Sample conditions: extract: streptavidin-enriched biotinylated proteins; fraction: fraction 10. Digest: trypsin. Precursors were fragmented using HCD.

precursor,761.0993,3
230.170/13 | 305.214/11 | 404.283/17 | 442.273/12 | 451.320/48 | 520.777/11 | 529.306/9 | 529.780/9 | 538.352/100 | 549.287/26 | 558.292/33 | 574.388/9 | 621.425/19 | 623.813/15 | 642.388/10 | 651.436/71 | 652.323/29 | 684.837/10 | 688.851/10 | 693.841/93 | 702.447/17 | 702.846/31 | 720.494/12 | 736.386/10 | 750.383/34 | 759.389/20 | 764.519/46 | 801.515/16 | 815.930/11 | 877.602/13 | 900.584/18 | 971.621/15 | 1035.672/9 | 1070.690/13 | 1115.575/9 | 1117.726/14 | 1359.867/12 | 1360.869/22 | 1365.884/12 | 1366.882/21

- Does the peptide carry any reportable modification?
  Modified: yes (a TMTpro tag on the N-terminus and a TMTpro tag on K18).

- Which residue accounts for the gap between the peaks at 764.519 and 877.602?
  Observed 113.083, residue mass 113.084, matched to leucine or isoleucine (L/I).

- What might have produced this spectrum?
  (tmtpro)-HSLGGGTGSGMGTLLISK(tmtpro)
Reliability: 0.99
Close rivals: -

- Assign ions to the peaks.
  451.320 is y1, 538.352 is y2, 651.436 is y3, 764.519 is y4, 877.602 is y5, 1035.672 is y7, 442.273 is b1, 529.306 is b2, 642.388 is b3, 529.780 is b9^2, 1115.575 is b10, 558.292 is b10^2, 623.813 is b11^2, 652.323 is b12^2, 702.846 is b13^2, 759.389 is b14^2, 815.930 is b15^2, 520.777 is b9-H2O^2, 549.287 is b10-H2O^2, 693.841 is b13-H2O^2, 750.383 is b14-H2O^2, 305.214 is intact tag

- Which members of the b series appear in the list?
  b1, b2, b3, b9, b10, b11, b12, b13, b14 and b15.

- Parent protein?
  Tubulin beta-3 chain (Tubb3, Q9ERD7), residues 137 to 154 (other genes whose proteins hold it: 6).

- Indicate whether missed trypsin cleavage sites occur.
  None.

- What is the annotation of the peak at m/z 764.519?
  Peak m/z 764.519 -> y4: the last 4 residues (LISK), charge 1+.